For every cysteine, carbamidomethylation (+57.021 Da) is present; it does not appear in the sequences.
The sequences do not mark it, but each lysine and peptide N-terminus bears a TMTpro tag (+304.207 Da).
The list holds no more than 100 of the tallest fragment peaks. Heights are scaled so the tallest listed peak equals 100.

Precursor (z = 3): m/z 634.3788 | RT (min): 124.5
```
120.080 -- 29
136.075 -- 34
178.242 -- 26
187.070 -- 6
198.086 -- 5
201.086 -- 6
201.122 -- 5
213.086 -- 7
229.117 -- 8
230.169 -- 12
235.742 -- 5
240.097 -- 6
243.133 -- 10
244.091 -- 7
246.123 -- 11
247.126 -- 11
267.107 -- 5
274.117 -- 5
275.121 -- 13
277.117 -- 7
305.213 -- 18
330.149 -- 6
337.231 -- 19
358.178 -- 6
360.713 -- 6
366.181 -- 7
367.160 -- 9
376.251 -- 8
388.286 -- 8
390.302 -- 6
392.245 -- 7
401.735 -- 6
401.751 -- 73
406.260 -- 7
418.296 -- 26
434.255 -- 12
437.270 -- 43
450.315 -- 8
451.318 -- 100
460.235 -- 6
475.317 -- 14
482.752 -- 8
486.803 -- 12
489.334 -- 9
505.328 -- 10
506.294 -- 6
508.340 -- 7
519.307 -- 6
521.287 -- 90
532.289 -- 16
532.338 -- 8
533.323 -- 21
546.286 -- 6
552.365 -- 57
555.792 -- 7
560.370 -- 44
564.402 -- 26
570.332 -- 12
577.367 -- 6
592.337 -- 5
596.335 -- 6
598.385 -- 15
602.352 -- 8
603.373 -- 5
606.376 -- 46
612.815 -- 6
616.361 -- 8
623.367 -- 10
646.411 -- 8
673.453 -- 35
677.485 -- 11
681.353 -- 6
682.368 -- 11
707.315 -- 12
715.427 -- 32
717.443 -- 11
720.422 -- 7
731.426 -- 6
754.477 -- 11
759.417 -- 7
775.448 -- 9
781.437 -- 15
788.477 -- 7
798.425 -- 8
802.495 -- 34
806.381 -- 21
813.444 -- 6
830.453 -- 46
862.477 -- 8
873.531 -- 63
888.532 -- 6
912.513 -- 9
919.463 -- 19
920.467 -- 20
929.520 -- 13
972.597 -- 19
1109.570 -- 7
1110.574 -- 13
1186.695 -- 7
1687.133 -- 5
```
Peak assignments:
y(1): 451.318
b(6): 873.531
y(2): 552.365
y(4): 830.453
b(3): 560.370
b(4): 673.453
b(5): 802.495
immonium Y: 136.075
y(3): 715.427
b(1): 418.296
b(7): 972.597
tag ion: 305.213
y(5): 929.520
b(2): 489.334
b(9): 1186.695
a(1): 390.302
Best match: IAALEAVVDYTK - 0.99
Chemical formula: C75[13C]14H147N15[15N]4O25 | Error: -1.1 ppm | Share of listed intensity explained: 35% | Bond coverage: 11 of 11 | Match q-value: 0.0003 | Source protein: Transcription initiation factor TFIID subunit 2 (TAF2, Q6P1X5) | Residues: 888-899 | Neutral mass: 1900.115 Da | Order not fixed by the main ion series: none

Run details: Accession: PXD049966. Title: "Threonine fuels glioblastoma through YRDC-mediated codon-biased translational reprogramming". Taxonomy: Homo sapiens. Sample conditions: strain: GSC456; material: glioblastoma stem cells; health: glioblastoma; fraction: 04. enzyme=trypsin. Mass spectrometer Orbitrap Fusion Lumos, fragmentation HCD.